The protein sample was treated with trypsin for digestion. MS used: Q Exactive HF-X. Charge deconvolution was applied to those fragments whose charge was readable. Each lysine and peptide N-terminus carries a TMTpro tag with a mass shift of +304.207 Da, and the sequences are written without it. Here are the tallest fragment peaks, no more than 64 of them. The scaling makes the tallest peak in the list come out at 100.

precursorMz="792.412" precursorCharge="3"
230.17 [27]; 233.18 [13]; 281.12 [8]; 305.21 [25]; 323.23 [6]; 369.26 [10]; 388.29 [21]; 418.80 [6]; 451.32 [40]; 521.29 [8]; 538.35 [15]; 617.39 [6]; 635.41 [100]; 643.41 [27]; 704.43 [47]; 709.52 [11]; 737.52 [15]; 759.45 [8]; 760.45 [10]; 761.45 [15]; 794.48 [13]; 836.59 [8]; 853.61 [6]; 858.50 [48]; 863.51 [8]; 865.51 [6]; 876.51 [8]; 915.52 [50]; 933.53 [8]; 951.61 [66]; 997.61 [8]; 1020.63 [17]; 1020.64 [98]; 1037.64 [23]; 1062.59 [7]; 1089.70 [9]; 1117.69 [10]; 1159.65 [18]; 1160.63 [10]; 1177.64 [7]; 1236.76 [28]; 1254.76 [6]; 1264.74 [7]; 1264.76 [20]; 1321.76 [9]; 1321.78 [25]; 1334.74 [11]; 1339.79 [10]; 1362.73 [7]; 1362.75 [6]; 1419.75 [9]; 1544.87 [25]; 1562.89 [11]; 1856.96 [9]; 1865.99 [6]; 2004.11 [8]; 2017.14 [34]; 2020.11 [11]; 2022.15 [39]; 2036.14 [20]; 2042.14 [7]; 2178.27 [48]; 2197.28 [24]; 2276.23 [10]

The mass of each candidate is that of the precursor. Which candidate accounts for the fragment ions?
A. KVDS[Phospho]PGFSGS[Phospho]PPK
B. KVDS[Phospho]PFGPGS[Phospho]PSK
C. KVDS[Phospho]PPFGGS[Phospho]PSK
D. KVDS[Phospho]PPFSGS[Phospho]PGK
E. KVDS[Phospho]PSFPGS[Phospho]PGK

It is B, KVDS[Phospho]PFGPGS[Phospho]PSK. Match counts for b and y ions: 7 for A, 10 for B, 8 for C, 6 for D and 6 for E.

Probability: 0.99
Peaks accounted for: y1 +K 451.32; y2 +S 538.35; y3 +P 635.41; b1 +K 737.52; b1++ 369.26; b2 +V 836.59; b2++ 418.80; b3 +D 951.61; b6 +S[Phospho]PF 1362.73; b7 +G 1419.75; y3-H2O 617.39; y4-H3PO4 704.43; y5-H3PO4 761.45; y6-H3PO4 858.50; y7-H3PO4 915.52; y8-H3PO4 1062.59; y9-H3PO4 1159.65; b4-H3PO4 1020.64; b5-H3PO4 1117.69; b6-H3PO4 1264.76; b7-H3PO4 1321.78; a1 709.52; a6 1334.74; whole tag 305.21